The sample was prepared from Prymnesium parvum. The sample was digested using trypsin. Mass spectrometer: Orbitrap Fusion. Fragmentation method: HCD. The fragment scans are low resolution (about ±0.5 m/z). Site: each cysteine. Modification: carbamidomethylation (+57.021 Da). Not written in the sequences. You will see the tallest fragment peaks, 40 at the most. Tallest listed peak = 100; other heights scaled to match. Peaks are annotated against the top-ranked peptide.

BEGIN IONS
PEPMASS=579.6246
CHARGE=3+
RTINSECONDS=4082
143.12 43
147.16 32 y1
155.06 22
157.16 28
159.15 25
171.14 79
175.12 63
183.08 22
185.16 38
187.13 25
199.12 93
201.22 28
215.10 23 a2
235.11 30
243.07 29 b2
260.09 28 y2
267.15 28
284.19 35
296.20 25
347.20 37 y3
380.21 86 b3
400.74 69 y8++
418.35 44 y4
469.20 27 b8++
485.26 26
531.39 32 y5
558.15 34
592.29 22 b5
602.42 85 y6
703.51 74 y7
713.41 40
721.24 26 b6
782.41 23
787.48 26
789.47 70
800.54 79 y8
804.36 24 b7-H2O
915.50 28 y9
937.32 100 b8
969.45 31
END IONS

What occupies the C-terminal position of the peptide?
Lysine, i.e. K.

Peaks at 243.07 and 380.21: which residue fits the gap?
That is a gap of 137.14, so it matches histidine (H) (residue mass 137.06).

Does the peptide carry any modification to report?
The answer is no.

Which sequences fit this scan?
IEHPDETDPTALASLK
Estimated probability: 99%

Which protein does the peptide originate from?
V-ATPase proteolipid subunit C-like domain-containing protein (AB1Y20_005446, A0AB34J688), residues 88 to 103.

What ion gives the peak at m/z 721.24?
mz=721.24; ion=b6; description=the first 6 residues (IEHPDE), charge 1+

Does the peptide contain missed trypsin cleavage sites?
Zero missed sites.

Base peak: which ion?
m/z 937.32 is due to b8, that is, the first 8 residues (IEHPDETD), charge 1+.